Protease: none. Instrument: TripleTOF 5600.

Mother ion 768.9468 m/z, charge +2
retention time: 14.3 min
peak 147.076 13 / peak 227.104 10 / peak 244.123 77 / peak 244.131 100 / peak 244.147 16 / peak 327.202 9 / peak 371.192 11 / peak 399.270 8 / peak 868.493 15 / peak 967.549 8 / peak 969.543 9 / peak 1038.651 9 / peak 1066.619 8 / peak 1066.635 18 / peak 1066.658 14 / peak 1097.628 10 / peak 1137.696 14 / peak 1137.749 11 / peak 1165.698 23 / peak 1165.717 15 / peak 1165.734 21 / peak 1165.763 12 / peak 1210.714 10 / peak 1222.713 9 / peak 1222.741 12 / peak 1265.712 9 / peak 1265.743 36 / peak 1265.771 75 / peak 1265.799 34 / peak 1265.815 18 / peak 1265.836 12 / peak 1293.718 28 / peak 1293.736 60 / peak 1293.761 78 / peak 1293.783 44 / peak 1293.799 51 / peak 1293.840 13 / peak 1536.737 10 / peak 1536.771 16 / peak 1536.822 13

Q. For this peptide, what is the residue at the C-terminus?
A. Glutamine [Q].

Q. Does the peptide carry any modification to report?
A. No, there is none to report.

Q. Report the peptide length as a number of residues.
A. 15 amino acid residues.

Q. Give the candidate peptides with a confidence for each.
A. VVQLQGSRVVVGAPQ, probability 0.99

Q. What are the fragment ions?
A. 147.08 (y1+) | 227.10 (y2-NH3+) | 244.13 (y2+) | 327.20 (b3+) | 868.49 (b8+) | 967.55 (b9+) | 969.54 (y10+) | 1066.64 (b10+) | 1097.63 (y11+) | 1165.70 (b11+) | 1210.71 (y12+) | 1222.71 (b12+) | 1265.77 (a13+) | 1293.76 (b13+)

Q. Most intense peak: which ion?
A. The signal at m/z 244.131 is annotated y2+: the last 2 residues (PQ), charge 1+.

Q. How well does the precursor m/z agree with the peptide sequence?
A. Theory gives m/z 768.9465; the error is then +0.4 ppm.